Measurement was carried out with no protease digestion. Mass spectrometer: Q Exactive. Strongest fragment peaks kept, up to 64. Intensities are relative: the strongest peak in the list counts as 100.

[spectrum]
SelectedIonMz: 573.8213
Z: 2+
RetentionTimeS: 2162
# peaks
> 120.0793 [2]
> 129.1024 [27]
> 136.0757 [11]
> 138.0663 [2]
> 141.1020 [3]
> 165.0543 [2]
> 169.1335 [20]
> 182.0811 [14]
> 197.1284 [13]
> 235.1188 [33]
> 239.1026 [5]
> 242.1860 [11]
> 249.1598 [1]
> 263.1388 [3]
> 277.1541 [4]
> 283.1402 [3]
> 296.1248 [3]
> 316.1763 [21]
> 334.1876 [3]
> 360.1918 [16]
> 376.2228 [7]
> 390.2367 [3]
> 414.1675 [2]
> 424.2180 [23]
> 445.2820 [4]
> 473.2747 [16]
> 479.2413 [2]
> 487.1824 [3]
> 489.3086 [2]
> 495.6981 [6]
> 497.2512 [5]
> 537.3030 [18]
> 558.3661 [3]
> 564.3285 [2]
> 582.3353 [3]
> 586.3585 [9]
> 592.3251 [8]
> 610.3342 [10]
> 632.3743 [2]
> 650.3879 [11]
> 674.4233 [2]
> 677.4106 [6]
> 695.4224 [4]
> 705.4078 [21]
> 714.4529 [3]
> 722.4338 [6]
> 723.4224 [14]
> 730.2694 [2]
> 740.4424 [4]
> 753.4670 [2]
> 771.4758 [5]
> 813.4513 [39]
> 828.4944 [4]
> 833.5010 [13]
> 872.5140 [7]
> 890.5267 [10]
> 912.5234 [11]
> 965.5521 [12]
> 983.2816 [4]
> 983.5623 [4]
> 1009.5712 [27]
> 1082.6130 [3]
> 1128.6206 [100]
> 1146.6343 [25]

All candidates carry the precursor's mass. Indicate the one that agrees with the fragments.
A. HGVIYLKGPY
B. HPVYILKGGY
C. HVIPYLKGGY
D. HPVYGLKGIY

B fits best. Totals of matched b and y ions: 3 for A, 15 for B, 9 for C and 9 for D.

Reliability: near certain, 99%
Identified fragments: [(136.08, "Imm-Y"), (169.13, "PV-CO internal"), (182.08, "y1"), (197.13, "PV internal"), (235.12, "b2"), (239.10, "y2"), (242.19, "LK internal"), (249.16, "YI-CO internal"), (263.14, "VY internal"), (277.15, "YI internal"), (296.12, "y3"), (316.18, "b3-H2O"), (334.19, "b3"), (360.19, "PVY internal"), (376.22, "VYI internal"), (390.24, "YIL internal"), (424.22, "y4"), (473.27, "PVYI internal"), (479.24, "b4-H2O"), (489.31, "VYIL internal"), (497.25, "b4"), (537.30, "y5"), (582.34, "a5"), (586.36, "PVYIL internal"), (592.33, "b5-H2O"), (610.33, "b5"), (650.39, "y6"), (695.42, "a6"), (705.41, "b6-H2O"), (714.45, "PVYILK internal"), (723.42, "b6"), (813.45, "y7"), (833.50, "b7-H2O"), (890.53, "b8-H2O"), (912.52, "y8"), (965.55, "b9"), (1009.57, "y9"), (1146.63, "p")]